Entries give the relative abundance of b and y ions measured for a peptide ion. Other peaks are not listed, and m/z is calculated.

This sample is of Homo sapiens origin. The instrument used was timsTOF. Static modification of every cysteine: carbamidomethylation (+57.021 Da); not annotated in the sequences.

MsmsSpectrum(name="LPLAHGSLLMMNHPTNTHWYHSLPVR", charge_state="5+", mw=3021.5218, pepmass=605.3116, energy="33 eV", mzs=[789.4617, 804.4075, 676.3777, 571.3562, 529.2825, 708.4152, 871.4785, 995.4787, 648.3358, 1060.9989, 864.4396, 705.3573, 1057.5577, 484.3242], intensities=[999, 999, 849, 829, 749, 679, 679, 619, 589, 589, 559, 519, 509, 450], ion=["b8", "y13^2", "b7", "y5", "y8^2", "y6", "y7", "y16^2", "y10^2", "y17^2", "b16^2", "y11^2", "y8", "y4"])

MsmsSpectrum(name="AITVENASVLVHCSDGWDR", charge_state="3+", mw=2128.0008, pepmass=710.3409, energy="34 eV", mzs=[715.8277, 672.3117, 872.8890, 977.9518, 286.1761, 699.3672, 533.2466, 622.7775, 895.3363, 1343.6161, 922.4232, 1032.3953], intensities=[999, 979, 826, 744, 683, 622, 591, 560, 560, 510, 428, 418], ion=["y12^2", "y11^2", "y15^2", "b18^2", "b3", "b7", "y4", "y10^2", "y7", "y11", "y16^2", "y8"])

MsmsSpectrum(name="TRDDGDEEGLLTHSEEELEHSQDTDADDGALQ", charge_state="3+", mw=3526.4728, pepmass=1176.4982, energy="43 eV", mzs=[503.2460, 260.1605, 1312.0549, 488.2100, 618.2729], intensities=[999, 906, 839, 573, 293], ion=["y5", "y2", "b23^2", "b4", "y6"])

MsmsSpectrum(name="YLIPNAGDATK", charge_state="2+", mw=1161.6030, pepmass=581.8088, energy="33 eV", mzs=[886.4629, 390.2387, 487.2915, 491.2460, 773.3788, 676.3260, 562.2831, 277.1547, 999.5469, 434.2245], intensities=[999, 979, 909, 849, 849, 819, 769, 659, 270, 240], ion=["y9", "b3", "b4", "y5", "y8", "y7", "y6", "b2", "y10", "y4"])

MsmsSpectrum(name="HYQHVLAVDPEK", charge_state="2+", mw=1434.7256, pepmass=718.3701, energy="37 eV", mzs=[429.1881, 488.2351, 301.1295, 373.2082, 658.3406, 948.5050, 587.3035, 665.3154, 849.4366, 778.3995, 1063.5320, 1135.6106, 1007.5520, 771.4247, 566.2470, 1298.6740, 870.4931], intensities=[999, 513, 466, 440, 426, 400, 373, 373, 366, 326, 320, 313, 293, 280, 206, 73, 67], ion=["b3", "y4", "b2", "y3", "y6", "b8", "y5", "b5", "b7", "b6", "b9", "y10", "y9", "y7", "b4", "y11", "y8"])

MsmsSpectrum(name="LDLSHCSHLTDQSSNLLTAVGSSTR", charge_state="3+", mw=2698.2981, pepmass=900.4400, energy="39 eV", mzs=[904.9152, 778.4053, 848.3732, 1047.4996, 704.3197, 606.3206, 1118.6165, 1179.5587, 891.4894, 961.4573, 791.3517, 475.7111, 677.3577, 363.1987, 507.2521, 559.8118, 987.4980, 726.3239, 1292.6804, 1004.5735, 1067.5133, 532.2531, 1535.7660, 1011.9811], intensities=[999, 591, 508, 491, 486, 420, 397, 392, 386, 375, 370, 364, 353, 337, 320, 320, 320, 292, 287, 276, 276, 270, 138, 55], ion=["b16^2", "y8", "b15^2", "b19^2", "b12^2", "y6", "y11", "y22^2", "y9", "b17^2", "b14^2", "b8^2", "y7", "y3", "y5", "y11^2", "y19^2", "b6", "y13", "y10", "y20^2", "b9^2", "y15", "b18^2"])